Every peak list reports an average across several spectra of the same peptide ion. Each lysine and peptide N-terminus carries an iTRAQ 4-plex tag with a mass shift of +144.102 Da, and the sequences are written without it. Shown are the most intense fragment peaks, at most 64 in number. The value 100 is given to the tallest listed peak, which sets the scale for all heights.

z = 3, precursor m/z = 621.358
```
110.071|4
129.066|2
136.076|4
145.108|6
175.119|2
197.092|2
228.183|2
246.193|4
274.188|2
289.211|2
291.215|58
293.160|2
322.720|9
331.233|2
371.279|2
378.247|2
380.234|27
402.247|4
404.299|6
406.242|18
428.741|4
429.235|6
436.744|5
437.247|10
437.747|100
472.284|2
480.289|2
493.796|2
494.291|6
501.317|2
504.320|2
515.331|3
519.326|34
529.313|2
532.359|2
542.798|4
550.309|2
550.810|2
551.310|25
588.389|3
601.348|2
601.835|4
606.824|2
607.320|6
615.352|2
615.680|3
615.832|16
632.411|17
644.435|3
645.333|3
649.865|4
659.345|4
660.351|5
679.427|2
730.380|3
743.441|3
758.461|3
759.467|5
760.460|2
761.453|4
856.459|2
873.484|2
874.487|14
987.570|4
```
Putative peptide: KLNDDINELLDK (99%)
Modifications: only the fixed ones
Chemical formula: C73[13C]9H140N19[15N]3O26
Calculated monoisotopic mass: 1861.0522 Da
Order not shown by the fragments: K1-N3
Interpreted peaks: 145.108 = cleaved tag, 274.188 = y1-NH3, 291.215 = y1, 322.720 = b3 2+, 380.234 = b4 2+, 406.242 = y2, 428.741 = b5-H2O 2+, 429.235 = b5-NH3 2+, 437.747 = b5 2+, 494.291 = b6 2+, 501.317 = y3-H2O, 519.326 = y3, 542.798 = b7-NH3 2+, 551.310 = b7 2+, 606.824 = b8-H2O 2+, 607.320 = b8-NH3 2+, 615.352 = p-H2O 3+, 615.680 = p-NH3 3+, 615.832 = b8 2+, 632.411 = y4, 644.435 = b3, 743.441 = y5-H2O, 759.467 = b4, 760.460 = b4 isotope, 761.453 = y5, 874.487 = b5, 987.570 = b6

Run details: The sample under study is from Plasmodium falciparum. Ions fragmented via HCD.